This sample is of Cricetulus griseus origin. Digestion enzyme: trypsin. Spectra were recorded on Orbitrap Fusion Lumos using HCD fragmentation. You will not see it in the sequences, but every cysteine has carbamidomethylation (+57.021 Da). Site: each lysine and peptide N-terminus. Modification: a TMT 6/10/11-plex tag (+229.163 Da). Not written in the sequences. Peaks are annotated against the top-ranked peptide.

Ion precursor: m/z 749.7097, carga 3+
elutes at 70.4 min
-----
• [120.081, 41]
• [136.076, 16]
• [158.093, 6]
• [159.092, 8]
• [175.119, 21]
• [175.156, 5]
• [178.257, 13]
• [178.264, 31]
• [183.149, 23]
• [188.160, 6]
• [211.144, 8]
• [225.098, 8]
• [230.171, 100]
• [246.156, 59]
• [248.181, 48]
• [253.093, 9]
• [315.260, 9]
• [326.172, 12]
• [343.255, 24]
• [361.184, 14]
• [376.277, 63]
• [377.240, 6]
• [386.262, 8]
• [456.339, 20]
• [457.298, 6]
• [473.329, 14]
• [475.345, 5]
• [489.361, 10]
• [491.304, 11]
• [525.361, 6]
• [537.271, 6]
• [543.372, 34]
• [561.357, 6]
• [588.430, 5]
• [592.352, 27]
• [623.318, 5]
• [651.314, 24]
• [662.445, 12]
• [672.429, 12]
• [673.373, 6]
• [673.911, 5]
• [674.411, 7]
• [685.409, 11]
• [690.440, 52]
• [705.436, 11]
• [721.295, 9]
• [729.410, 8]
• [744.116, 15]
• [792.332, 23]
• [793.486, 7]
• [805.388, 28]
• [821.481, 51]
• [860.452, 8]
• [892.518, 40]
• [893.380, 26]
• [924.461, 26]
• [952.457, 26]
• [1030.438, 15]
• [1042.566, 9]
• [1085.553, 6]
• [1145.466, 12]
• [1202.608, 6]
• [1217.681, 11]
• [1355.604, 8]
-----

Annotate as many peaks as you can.
  175.119 y1 +R
  246.156 y2 +A
  361.184 y3 +D
  721.295 y6 +MND
  792.332 y7 +A
  893.380 y8 +T
  1030.438 y9 +H
  1145.466 y10 +D
  1355.604 y12 +PI
  343.255 b1 +L
  456.339 b2 +L
  543.372 b3 +S
  690.440 b4 +F
  821.481 b5 +M
  892.518 b6 +A
  1217.681 b9 +PID
  158.093 y1-NH3
  525.361 b3-H2O
  672.429 b4-H2O
  315.260 a1
  662.445 a4
  793.486 a5
  183.149 int. PI-CO
  211.144 int. PI
  225.098 int. DH-CO
  253.093 int. DH
  326.172 int. PID
  120.081 F immonium
  230.171 cleaved tag

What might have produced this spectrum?
LLSFMAPIDHTAMNDDAR
Certainty: near certain
Other contenders: none in contention

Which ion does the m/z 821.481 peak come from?
m/z 821.481 represents b5, namely the first 5 residues (LLSFM), charge 1+.

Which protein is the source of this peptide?
Apoptosis antagonizing transcription factor (Aatf, A0A8C2LHT3), residues 530 to 547.

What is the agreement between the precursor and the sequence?
From the calculated m/z, 749.7082, an error of +2.0 ppm follows.

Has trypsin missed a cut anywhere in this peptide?
None present.